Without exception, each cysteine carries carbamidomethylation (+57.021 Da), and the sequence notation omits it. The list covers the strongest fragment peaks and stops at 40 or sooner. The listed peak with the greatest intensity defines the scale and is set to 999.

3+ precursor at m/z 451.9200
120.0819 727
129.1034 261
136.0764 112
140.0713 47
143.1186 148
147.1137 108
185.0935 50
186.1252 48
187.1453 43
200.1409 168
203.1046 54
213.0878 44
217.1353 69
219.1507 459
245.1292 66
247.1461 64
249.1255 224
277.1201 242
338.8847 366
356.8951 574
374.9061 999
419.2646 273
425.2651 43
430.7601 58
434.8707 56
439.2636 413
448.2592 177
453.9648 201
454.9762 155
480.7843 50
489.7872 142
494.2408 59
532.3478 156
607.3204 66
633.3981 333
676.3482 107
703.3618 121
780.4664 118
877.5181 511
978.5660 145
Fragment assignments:
- 147.1137: y1 +K
- 419.2646: y4 +SGK
- 532.3478: y5 +L
- 633.3981: y6 +T
- 780.4664: y7 +F
- 877.5181: y8 +P
- 439.2636: y8^2
- 978.5660: y9 +T
- 489.7872: y9^2
- 247.1461: b2 +VF
- 129.1034: y1-H2O
- 480.7843: y9-H2O^2
- 219.1507: a2
- 186.1252: GK internal
- 217.1353: PF-CO internal
- 245.1292: PF internal
- 249.1255: FT internal
- 277.1201: FE internal
- 120.0819: imm(F)
Top hit: VFETPFTLSGKK (good)
PTMs: none; Chemical formula: C64H100N14O18; Theoretical neutral mass: 1352.7340 Da; Mass error: +3.1 ppm; Intensity explained: 55%; Protein: Dedicator of cytokinesis protein 10 (DOCK10, Q96BY6); Residues: 1978-1989; Residues whose order the peaks leave open: V1-F2, S9-K11

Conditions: Sample from Homo sapiens. Fragmentation mode: HCD.